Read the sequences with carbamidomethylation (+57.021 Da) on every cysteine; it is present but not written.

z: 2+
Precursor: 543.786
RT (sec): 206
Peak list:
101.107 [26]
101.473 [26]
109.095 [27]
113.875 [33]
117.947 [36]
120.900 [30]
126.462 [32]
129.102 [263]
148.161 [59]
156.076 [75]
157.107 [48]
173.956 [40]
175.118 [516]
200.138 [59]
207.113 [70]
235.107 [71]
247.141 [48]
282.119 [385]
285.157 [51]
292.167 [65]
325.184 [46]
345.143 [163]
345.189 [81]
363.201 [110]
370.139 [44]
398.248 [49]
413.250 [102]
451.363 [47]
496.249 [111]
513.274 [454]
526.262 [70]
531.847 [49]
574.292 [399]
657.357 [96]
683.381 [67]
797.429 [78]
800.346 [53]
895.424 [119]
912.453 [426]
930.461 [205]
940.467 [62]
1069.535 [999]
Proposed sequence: RLQDVANDR
Estimated confidence: very strong
Also possible: none
Formula: C43H75N17O16 | Theoretical neutral mass: 1085.5578 Da | Share of listed intensity explained: 44% | Cleavages seen: 6 of 8 | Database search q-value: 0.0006 | Stretches of unproven order: L2-Q3, V5-A6
Assigned peaks: 157.11 is y1-H2O, 175.12 is y1, 285.16 is int. VAN, 398.25 is b3, 496.25 is b4-NH3, 513.27 is b4, 574.29 is y5, 683.38 is b6, 797.43 is b7, 800.35 is y7-NH3, 895.42 is b8-NH3, 912.45 is b8, 930.46 is y8

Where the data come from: Digestion enzyme: trypsin. Recorded on Orbitrap Fusion Lumos.